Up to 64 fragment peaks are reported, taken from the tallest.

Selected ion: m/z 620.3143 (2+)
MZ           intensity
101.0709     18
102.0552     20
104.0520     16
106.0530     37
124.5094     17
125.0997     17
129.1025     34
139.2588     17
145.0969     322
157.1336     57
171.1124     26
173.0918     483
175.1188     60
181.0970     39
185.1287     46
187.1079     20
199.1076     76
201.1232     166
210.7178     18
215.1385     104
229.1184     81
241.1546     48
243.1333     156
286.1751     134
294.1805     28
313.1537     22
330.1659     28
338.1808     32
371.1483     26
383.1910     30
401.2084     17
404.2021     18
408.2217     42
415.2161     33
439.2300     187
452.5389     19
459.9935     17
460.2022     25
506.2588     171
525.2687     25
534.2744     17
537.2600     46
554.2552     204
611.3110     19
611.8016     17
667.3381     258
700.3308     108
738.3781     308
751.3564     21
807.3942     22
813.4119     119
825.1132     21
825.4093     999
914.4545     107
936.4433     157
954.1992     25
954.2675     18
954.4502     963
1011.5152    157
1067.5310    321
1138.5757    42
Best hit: TAIESAIDTYR [99%]
Modifications: none
Formula: C53H86N14O20
Theoretical neutral mass: 1238.6143 Da
Protein's organism: Eubacterium maltosivorans
Precursor neutral mass: 1238.614 Da
Fragment ions: 102.0552 imm. E, 145.0969 a2, 157.1336 internal AI-CO, 173.0918 b2, 175.1188 y1, 185.1287 internal AI, 215.1385 internal IE-CO, 243.1333 internal IE, 286.1751 b3, 330.1659 internal IES, 338.1808 y2, 404.2021 y7-H2O 2+, 415.2161 b4, 439.2300 y3, 525.2687 y9-H2O 2+, 534.2744 y9 2+, 554.2552 y4, 611.3110 parent-H2O 2+, 611.8016 parent-NH3 2+, 667.3381 y5, 738.3781 y6, 807.3942 y7-H2O, 825.4093 y7, 936.4433 y8-H2O, 954.4502 y8, 1067.5310 y9, 1138.5757 y10
Looks chimeric with: VEPTIYEFNK, 2+, precursor 620.31. Ions: 229.1184 b2, 408.2217 y3, 700.3308 y5, 813.4119 y6, 914.4545 y7, 1011.5152 y8

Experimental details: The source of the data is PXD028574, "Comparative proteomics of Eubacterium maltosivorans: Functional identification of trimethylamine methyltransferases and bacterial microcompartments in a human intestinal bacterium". Sample organism: Eubacterium maltosivorans. The sample: material: cells; medium: basal medium with 2.5 g/L peptone and 2.5 g/L yeast extract; time: late exponential phase. The peptides result from digestion with trypsin. Instrument and fragmentation method: Orbitrap Exploris 480, HCD.